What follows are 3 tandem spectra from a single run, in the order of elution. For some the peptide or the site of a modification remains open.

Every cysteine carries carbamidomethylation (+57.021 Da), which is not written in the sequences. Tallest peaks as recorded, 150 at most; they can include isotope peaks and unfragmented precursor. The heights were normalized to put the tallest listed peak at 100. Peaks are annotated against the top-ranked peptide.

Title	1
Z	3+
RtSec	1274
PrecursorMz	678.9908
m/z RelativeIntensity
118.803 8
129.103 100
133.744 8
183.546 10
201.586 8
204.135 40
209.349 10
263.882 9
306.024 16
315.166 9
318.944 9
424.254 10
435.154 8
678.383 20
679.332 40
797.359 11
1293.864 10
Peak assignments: 315.17 b3 +KEG; 797.36 b15 2+; 129.10 y1-H2O
Matches:
1. KEGPIPPDAQNPDM(+15.99)SFFK isolated at M+1: speculative, 25%
2. KEGPIPPDAQN(+0.98)PDM(+15.99)SFFK: speculative, 10%
Either deamidation, or the instrument picked a heavier isotope.

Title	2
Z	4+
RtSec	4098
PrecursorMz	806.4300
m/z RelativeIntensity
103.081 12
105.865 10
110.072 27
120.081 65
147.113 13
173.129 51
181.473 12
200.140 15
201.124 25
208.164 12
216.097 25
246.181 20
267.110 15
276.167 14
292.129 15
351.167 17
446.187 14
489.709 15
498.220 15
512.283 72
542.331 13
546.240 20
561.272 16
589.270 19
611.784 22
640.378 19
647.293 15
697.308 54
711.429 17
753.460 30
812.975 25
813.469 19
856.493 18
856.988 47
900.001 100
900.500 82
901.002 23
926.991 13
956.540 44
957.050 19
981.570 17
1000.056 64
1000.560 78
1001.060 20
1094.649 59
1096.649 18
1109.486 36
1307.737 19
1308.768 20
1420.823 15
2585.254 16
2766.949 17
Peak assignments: 147.11 y1 +K; 246.18 y2 +V; 512.28 y4 +HE; 640.38 y5 +K; 753.46 y6 +L; 981.57 y8 +EV; 1094.65 y9 +L; 812.98 y14 2+; 856.49 y15 2+ +S; 900.00 y16 2+ +S; 956.54 y17 2+ +L; 1000.06 y18 2+ +S; 216.10 b3 +GAS; 697.31 b7; 498.22 b10 2+ +PNS; 1109.49 b11 +N; 611.78 b12 2+ +L; 446.19 b9-NH3 2+; 489.71 b10-NH3 2+; 546.24 b11-H2O 2+; 173.13 int. SI-CO; 201.12 int. SI; 267.11 int. HE; 292.13 int. SGF; 110.07 Imm-H; 120.08 Imm-F; 856.99 y15 2+ isotope; 900.50 y16 2+ isotope; 901.00 y16 2+ 2nd isotope; 957.05 y17 2+ isotope; 1000.56 y18 2+ isotope; 1001.06 y18 2+ 2nd isotope
Matches:
1. GASIAHCPNSNLSLSSGFLNVLEVLKHEVK isolated at M+2: firm, 99%
Chemical formula: C141H230N40O44S
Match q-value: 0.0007
Species: Homo sapiens

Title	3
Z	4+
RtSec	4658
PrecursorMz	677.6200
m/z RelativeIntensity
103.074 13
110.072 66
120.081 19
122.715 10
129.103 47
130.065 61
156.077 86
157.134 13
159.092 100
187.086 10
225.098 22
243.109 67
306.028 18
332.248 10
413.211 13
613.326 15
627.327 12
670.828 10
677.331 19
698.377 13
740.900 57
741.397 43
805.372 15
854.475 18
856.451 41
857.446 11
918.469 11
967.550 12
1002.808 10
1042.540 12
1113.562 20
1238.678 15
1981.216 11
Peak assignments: 156.08 y1 +H; 243.11 y2 +S; 413.21 y4 +GI; 613.33 y6 +SL; 854.48 y8 +LQ; 967.55 y9 +L; 740.90 y14 2+; 698.38 b6; 856.45 b8 +TG; 1042.54 b9 +W; 1113.56 b10 +A; 225.10 y2-H2O; 918.47 b17-NH3 2+; 110.07 Imm-H; 120.08 Imm-F; 159.09 Imm-W; 741.40 y14 2+ isotope
Matches:
1. KVNNIETGWALGATFHLLQSLGISH isolated at M+1: good, 90%
Chemical formula: C123H192N34O35
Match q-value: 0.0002
Species: Homo sapiens

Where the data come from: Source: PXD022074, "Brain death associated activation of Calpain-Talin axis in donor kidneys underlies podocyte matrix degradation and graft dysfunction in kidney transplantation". The sample analysed here came from Homo sapiens. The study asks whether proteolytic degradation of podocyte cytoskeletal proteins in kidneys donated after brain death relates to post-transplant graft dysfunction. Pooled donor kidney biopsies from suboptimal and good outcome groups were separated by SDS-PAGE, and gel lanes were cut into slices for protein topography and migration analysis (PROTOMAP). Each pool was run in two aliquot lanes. Conditions of this sample: run type: fraction series; material: kidney cortex biopsy, pooled; fraction: gel slice 14. Proteins were proteolysed with trypsin. Instrument used: Q Exactive HF.